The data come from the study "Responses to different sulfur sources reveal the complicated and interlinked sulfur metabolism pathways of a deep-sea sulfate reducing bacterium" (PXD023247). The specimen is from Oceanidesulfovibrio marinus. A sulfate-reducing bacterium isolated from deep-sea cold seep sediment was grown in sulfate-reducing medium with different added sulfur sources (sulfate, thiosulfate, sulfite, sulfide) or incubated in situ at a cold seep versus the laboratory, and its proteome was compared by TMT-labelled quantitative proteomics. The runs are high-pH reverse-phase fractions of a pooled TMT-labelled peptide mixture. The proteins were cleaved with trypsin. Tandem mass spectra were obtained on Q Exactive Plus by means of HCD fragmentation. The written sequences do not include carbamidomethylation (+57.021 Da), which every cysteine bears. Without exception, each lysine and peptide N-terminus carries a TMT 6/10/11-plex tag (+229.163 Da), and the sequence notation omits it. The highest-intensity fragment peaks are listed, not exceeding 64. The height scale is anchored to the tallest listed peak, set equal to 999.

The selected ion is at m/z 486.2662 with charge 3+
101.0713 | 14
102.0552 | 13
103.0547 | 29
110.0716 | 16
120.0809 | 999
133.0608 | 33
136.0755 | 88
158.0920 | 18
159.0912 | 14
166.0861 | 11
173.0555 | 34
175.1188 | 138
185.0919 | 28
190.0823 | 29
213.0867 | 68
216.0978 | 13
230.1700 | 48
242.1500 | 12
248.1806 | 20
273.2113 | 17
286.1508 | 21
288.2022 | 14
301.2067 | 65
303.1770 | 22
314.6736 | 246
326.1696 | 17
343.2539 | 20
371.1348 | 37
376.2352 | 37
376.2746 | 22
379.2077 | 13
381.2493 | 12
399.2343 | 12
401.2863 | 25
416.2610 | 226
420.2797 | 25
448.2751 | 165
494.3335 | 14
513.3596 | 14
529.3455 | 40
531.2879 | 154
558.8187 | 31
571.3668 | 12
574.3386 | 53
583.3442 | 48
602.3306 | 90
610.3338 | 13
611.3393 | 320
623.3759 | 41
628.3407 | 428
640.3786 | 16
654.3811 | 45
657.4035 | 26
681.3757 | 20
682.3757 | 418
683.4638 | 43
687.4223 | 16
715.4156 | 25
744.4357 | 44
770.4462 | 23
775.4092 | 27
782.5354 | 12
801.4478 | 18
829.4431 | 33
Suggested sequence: AFYAFPDLQR
Confidence in the match: 0.99
Lower-ranked matches: none
PTMs: only the fixed ones; Calculated monoisotopic mass: 1455.7713 Da; Share of listed intensity explained: 80%; Bond coverage: 9 of 9; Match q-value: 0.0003; Order not shown by the fragments: none
Annotated peaks: 101.0713 immonium Q, 120.0809 immonium F, 136.0755 immonium Y, 158.0920 y1-NH3, 175.1188 y1, 185.0919 internal PD-CO, 213.0867 internal PD, 230.1700 whole tag, 242.1500 internal LQ, 273.2113 a1, 286.1508 y2-NH3, 301.2067 b1, 303.1770 y2, 314.6736 y5²⁺, 326.1696 internal PDL, 399.2343 y3-NH3, 416.2610 y3, 420.2797 a2, 448.2751 b2, 531.2879 y4, 583.3442 a3, 610.3338 y5-H2O, 611.3393 b3, 628.3407 y5, 654.3811 a4, 682.3757 b4, 775.4092 y6, 801.4478 a5, 829.4431 b5